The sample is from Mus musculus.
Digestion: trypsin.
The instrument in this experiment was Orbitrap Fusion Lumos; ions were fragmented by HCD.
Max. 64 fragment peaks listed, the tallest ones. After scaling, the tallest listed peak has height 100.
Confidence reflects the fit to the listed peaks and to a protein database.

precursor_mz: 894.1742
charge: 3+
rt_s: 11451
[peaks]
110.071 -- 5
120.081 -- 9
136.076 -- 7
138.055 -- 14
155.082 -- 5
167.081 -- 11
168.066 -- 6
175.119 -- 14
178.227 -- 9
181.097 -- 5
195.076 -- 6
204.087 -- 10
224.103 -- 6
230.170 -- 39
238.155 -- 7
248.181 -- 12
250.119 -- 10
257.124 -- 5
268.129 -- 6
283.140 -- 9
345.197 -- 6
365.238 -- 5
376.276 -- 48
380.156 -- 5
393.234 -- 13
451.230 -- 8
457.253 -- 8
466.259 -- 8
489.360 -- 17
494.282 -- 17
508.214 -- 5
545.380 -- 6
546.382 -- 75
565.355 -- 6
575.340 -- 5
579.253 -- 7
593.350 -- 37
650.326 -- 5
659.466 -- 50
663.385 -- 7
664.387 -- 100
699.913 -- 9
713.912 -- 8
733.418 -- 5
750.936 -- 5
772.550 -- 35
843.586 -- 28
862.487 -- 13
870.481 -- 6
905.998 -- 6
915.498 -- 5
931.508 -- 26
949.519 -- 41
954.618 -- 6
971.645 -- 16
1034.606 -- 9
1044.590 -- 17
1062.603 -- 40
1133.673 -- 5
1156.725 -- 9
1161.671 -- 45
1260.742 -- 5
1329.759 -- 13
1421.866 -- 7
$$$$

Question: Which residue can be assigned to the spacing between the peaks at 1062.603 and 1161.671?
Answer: Taking the difference yields 99.068, in agreement with valine (V), residue mass 99.068.

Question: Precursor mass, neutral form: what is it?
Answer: From (m/z − 1.00728) × 3 we get 2679.501 Da.

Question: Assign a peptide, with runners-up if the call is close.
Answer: {"[+229.1629]-YTVAPTSLVVS[+79.9663]PGQQALLGLK[+229.1629]": 0.99}

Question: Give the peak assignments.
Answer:
136.08,immonium Y
155.08,internal PG
230.17,intact tag
257.12,internal QQ
283.14,internal PGQ
365.24,a1
376.28,y1
393.23,b1
489.36,y2
494.28,b2
546.38,y3
565.36,a3
575.34,b3-H2O
593.35,b3
659.47,y4
664.39,b4
772.55,y5
843.59,y6
862.49,b6
931.51,b7-H2O
949.52,b7
954.62,y7-NH3
971.65,y7
1034.61,a8
1044.59,y18++
1062.60,b8
1133.67,a9
1156.73,y9
1161.67,b9
1260.74,b10
1329.76,b11-H3PO4
1421.87,y12-H3PO4

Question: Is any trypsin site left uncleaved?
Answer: Zero missed sites.